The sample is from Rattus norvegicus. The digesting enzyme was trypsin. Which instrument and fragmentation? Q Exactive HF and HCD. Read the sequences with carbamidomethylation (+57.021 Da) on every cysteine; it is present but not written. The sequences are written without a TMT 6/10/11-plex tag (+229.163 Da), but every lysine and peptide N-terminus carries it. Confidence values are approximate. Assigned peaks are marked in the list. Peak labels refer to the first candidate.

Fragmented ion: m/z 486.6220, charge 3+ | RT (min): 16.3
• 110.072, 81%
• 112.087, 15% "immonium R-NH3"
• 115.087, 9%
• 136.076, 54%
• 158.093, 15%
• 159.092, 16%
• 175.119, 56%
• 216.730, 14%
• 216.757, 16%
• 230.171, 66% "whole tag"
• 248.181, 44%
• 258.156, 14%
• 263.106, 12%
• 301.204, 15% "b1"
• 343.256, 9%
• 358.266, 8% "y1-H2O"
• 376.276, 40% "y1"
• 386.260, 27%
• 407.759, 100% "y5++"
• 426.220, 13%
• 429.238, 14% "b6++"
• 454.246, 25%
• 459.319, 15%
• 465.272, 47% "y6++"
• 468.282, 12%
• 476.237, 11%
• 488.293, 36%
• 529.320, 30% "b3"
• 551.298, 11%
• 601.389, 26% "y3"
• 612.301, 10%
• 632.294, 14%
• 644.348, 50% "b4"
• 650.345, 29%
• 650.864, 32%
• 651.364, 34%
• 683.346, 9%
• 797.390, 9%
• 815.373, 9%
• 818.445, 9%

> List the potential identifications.
AIDN[Deamidated]GRPQK (99%)

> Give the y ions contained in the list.
y1, y3, y5 and y6.

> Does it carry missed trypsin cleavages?
Missed sites: 0.